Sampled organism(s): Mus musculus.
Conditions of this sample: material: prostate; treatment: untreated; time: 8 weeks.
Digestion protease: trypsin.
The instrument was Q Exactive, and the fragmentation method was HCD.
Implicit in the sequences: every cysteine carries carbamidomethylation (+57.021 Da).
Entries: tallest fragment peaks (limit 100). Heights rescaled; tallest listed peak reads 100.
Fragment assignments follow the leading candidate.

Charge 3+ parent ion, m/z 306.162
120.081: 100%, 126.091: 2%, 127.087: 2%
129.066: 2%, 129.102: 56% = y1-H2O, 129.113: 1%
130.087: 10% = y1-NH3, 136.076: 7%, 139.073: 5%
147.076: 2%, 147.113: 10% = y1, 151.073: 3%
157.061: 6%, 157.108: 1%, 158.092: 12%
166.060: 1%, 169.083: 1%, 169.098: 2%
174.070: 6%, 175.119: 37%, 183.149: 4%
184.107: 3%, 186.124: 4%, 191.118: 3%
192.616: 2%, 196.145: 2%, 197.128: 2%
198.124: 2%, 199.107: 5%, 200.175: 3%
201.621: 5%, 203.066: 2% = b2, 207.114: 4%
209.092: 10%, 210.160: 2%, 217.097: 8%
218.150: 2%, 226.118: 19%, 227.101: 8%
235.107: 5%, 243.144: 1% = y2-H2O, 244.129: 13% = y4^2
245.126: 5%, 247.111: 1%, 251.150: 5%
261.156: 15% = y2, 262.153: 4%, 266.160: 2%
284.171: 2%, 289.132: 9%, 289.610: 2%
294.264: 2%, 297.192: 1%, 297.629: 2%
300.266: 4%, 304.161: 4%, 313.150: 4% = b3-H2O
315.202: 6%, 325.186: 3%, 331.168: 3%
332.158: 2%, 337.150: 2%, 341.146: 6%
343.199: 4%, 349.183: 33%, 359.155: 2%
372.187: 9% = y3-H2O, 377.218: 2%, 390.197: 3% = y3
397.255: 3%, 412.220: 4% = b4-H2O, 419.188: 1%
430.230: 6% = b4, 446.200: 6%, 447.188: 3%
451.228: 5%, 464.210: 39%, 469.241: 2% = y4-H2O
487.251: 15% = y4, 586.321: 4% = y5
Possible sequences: {"SDKVPENK": 0.99}
PTMs: none
Molecular formula: C38H65N11O15
Theoretical neutral mass: 915.4662 Da
Observed mass: 915.464 Da
Residues whose order the peaks leave open: S1-D2